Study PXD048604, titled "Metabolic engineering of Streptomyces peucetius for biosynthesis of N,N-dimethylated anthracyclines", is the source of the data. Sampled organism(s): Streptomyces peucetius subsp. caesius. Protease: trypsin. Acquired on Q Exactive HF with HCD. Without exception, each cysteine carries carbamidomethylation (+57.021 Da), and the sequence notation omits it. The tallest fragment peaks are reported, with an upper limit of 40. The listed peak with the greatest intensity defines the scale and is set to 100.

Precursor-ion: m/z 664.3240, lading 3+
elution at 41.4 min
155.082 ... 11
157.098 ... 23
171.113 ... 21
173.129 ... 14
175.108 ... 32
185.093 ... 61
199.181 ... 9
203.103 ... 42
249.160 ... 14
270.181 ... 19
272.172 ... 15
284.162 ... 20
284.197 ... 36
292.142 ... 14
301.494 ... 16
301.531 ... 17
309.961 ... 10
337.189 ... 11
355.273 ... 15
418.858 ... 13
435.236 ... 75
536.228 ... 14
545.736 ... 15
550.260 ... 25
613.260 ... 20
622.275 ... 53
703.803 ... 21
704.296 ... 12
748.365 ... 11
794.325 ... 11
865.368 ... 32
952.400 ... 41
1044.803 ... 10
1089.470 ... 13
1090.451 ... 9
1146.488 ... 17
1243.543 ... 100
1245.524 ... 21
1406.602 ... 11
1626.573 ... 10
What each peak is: 155.08 [internal PG], 157.10 [internal VG], 171.11 [internal GL], 175.11 [a2], 185.09 [b2-H2O], 203.10 [b2], 270.18 [internal VGL], 272.17 [y2], 284.16 [b3-H2O], 284.20 [internal GLL], 292.14 [internal PGH], 435.24 [y3], 536.23 [y9-H2O^2], 550.26 [y4], 613.26 [y11-H2O^2], 622.28 [y11^2], 703.80 [y12^2], 794.33 [y6], 865.37 [y7], 952.40 [y8], 1089.47 [y9], 1146.49 [y10], 1243.54 [y11], 1406.60 [y12]
Top candidate: TTVGLLYPGHSAEDDYPR, 0.99
PTMs: none
Formula: C88H131N23O30
Matched intensity: 78%
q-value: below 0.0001
Protein's organism: Streptomyces peucetius
Measured neutral mass: 1989.950 Da
Residues the ladder does not order: V3-L6, E13-D14, P17-R18